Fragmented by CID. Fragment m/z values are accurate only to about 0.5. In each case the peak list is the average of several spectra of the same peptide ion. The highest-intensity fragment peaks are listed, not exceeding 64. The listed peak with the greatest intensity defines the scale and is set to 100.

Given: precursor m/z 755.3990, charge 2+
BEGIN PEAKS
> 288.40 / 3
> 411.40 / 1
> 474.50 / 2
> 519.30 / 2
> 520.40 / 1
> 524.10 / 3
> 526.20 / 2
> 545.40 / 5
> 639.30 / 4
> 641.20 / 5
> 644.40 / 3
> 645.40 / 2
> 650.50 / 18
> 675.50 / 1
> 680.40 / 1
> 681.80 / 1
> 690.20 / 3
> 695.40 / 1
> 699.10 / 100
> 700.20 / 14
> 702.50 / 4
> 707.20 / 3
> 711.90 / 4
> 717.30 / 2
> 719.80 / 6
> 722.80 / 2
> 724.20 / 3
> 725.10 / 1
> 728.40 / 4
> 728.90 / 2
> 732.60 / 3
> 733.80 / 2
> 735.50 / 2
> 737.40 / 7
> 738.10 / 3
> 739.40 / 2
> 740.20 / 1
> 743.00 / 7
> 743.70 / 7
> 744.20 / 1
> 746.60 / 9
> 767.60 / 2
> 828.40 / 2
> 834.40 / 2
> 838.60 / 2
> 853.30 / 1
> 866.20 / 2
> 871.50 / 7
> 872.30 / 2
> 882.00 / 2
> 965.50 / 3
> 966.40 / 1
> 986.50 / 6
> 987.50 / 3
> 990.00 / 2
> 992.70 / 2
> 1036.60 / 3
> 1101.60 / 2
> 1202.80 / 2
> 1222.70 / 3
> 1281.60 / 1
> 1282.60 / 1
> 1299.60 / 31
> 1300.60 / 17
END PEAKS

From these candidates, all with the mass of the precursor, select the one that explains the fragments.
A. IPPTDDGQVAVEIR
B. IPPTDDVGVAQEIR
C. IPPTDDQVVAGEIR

IPPTDDQVVAGEIR, listed as C.

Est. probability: 99%
Fragment matches: y2+ +IR = 288.40, y5+ +AGE = 545.40, y6+ +V = 644.40, y8+ +QV = 871.50, y9+ +D = 986.50, y10+ +D = 1101.60, y12+ +PT = 1299.60, y12++ = 650.50, y13++ +P = 699.10, b5+ = 524.10, b6+ +D = 639.30, b9+ +QVV = 965.50, b10+ +A = 1036.60, b12+ +GE = 1222.70, p-H2O++ = 746.60, y6+ M+1 = 645.40, b9+ M+1 = 966.40, y9+ M+1 = 987.50, y12+ M+1 = 1300.60